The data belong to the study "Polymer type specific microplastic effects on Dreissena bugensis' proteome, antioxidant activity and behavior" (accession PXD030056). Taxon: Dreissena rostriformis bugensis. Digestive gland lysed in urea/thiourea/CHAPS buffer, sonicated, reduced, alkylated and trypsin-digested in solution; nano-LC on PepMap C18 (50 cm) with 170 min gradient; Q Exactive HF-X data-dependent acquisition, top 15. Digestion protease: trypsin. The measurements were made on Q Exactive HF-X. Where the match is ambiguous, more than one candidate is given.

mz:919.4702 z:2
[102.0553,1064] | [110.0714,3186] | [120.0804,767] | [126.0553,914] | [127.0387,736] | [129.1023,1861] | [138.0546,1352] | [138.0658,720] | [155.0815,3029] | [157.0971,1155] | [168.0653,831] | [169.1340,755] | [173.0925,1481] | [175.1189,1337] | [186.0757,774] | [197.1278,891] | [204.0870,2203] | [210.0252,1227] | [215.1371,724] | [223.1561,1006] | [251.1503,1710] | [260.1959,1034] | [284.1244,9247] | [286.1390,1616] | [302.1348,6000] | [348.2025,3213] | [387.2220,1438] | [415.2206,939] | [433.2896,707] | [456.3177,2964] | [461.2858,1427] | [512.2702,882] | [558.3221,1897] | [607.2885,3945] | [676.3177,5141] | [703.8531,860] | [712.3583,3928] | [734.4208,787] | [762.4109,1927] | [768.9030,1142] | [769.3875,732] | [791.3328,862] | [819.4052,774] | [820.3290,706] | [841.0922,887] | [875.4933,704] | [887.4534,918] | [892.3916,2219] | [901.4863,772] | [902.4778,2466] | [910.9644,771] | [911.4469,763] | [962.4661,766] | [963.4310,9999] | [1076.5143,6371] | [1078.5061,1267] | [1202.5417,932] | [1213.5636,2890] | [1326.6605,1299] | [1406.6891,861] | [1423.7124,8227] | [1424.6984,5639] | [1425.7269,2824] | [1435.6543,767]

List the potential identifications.
ATEIPLHIATDNLNC(cam)R (90%)

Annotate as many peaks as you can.
175.1189 (y_1), 676.3177 (y_5), 892.3916 (y_7), 963.4310 (y_8), 1076.5143 (y_9), 1213.5636 (y_10), 607.2885 (y_10++), 1326.6605 (y_11), 1423.7124 (y_12), 712.3583 (y_12++), 768.9030 (y_13++), 173.0925 (b_2), 302.1348 (b_3), 415.2206 (b_4), 512.2702 (b_5), 762.4109 (b_7), 875.4933 (b_8), 1406.6891 (y_12-NH3), 703.8531 (y_12-NH3++), 155.0815 (b_2-H2O), 284.1244 (b_3-H2O), 387.2220 (a_4), 734.4208 (a_7), 910.9644 (precursor-NH3++), 223.1561 (int LH-CO), 251.1503 (int LH), 348.2025 (int PLH), 461.2858 (int IPLH), 102.0553 (Imm-E), 110.0714 (Imm-H)

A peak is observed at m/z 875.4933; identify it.
The peak at m/z 875.4933 is b_8: the first 8 residues (ATEIPLHI), charge 1+.

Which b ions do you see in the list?
b2, b3, b4, b5, b7 and b8.